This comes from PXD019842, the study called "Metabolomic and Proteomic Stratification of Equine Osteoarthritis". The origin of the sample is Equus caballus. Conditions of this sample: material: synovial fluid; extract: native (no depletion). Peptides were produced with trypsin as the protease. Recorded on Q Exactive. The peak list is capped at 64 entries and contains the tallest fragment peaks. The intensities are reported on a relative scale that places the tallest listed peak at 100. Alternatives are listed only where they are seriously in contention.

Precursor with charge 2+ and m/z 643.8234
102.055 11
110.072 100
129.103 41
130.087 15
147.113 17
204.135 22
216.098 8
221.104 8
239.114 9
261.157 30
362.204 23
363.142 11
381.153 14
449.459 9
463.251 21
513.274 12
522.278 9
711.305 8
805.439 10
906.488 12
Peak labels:
y1: 147.113
y2: 204.135
y3: 261.157
y4: 362.204
y5: 463.251
y8: 805.439
y9: 906.488
y10++: 522.278
b3: 381.153
b6: 711.305
y1-H2O: 129.103
y1-NH3: 130.087
y10-H2O++: 513.274
b3-H2O: 363.142
a2: 216.098
int(HT-H2O): 221.104
int(HT): 239.114
immonium E: 102.055
immonium H: 110.072
Matches:
* NEHTTQITTGGK - high, 99%
Theoretical neutral mass: 1285.6262 Da
Mass error: +4.7 ppm
Share of listed intensity explained: 98%
Cleavages seen: 9 of 11
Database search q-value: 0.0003
Protein match: Vitamin K-dependent protein S (PROS1, A0A3Q2HAN3)
Location: 602-613
Species: Equus caballus
Observed mass: 1285.632 Da
Residues the ladder does not order: N1-E2, T5-Q6